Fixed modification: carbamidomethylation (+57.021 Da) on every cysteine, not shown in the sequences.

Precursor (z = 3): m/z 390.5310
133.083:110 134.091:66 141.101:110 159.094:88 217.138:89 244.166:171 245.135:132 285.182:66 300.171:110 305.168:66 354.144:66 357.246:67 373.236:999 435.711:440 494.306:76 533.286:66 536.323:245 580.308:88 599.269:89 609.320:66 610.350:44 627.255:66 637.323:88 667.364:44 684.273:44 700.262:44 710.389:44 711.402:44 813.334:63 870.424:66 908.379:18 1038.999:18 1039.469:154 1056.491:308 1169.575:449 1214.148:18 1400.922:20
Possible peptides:
* LWCTDHLPK (confident)
Mods: only the fixed ones
Calculated monoisotopic mass: 1168.5699 Da
Explained intensity: 44%
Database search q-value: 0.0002
From protein: Aldo-keto reductase family 4 member C10-like (LOC101504247, A0A1S2Z4N9)
Protein positions: 83-91
Organism: Cicer arietinum
Precursor neutral mass: 1168.571 Da
Residues whose order the peaks leave open: P8-K9
Annotated peaks:
159.09 immonium W
244.17 y2
300.17 b2
305.17 y5++
357.25 y3
435.71 y7++
494.31 y4
710.39 y6
813.33 b6
870.42 y7
1039.47 y8-NH3
1056.49 y8
1169.58 parent

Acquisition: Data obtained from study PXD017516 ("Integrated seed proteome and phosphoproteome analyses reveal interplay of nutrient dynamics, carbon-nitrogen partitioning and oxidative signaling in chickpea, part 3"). The biological source of the sample is Cicer arietinum. Recorded for this sample: material: seed; extract: TiO2 phosphopeptide enrichment. The enzyme used for digestion was trypsin. The instrument used was TripleTOF 6600.